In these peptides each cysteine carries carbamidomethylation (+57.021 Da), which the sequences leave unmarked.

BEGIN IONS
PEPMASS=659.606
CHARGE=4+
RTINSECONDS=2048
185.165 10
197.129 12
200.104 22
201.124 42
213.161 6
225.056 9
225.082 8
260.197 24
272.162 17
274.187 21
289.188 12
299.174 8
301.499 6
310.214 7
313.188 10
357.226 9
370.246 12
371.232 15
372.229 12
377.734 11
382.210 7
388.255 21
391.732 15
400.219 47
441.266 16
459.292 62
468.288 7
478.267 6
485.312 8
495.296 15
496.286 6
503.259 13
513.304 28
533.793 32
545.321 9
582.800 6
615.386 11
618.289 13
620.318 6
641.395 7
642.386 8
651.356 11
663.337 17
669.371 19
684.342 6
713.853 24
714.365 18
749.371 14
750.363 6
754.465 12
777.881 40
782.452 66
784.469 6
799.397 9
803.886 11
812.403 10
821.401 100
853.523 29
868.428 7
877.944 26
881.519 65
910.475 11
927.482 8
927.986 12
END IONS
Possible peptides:
  SLRPGGTLVISGATSGDRPSHAELTR (confidence 0.65)
  SLRPGGTIVISGATSGDRPSHAELTR (confidence 0.25)
The sequence fits with Ile and with Leu.
Measured neutral mass: 2634.395 Da
Interpreted peaks for the leading candidate: 185.165 [internal LV-CO], 201.124 [b2], 213.161 [internal LV], 272.162 [internal GTL], 357.226 [b3], 371.232 [internal GTLV], 372.229 [y3-NH3], 391.732 [b8^2], 441.266 [b9^2], 533.793 [y9^2], 582.800 [y10-NH3^2], 651.356 [b7-H2O], 663.337 [y12^2], 669.371 [b7], 713.853 [y13^2], 749.371 [y14^2], 777.881 [y15^2], 782.452 [b8], 812.403 [y16-H2O^2], 821.401 [y16^2], 853.523 [a9], 877.944 [y17^2], 881.519 [b9], 910.475 [y8], 927.482 [y18^2], 927.986 [y18^2 13C]

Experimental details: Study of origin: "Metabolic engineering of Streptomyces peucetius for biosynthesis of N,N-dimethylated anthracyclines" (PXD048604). The analysed material came from Streptomyces peucetius subsp. caesius. Proteins were proteolysed with trypsin. Acquisition: HCD on Q Exactive HF.